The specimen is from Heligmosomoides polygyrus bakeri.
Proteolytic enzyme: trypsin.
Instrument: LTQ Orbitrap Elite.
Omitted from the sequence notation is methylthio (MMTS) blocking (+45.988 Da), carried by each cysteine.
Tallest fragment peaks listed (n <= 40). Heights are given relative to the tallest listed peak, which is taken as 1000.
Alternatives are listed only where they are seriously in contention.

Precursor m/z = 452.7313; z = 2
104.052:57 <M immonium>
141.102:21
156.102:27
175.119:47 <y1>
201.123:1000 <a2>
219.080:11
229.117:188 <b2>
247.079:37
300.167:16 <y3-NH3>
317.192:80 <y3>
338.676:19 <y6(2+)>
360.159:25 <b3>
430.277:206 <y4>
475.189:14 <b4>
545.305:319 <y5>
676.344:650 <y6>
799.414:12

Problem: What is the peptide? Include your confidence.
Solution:
- DIMDLAAR, 99%

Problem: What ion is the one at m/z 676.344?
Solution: The peak at m/z 676.344 comes from y6, that is, the last 6 residues (MDLAAR), charge 1+.

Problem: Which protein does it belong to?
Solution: Reverse transcriptase domain-containing protein (HPBE_LOCUS21668, A0A3P8D4N1), residues 68 to 75; number of other genes with the same peptide: 4.

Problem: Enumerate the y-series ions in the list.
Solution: y1, y3, y4, y5 and y6.

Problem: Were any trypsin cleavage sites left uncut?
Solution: None were missed.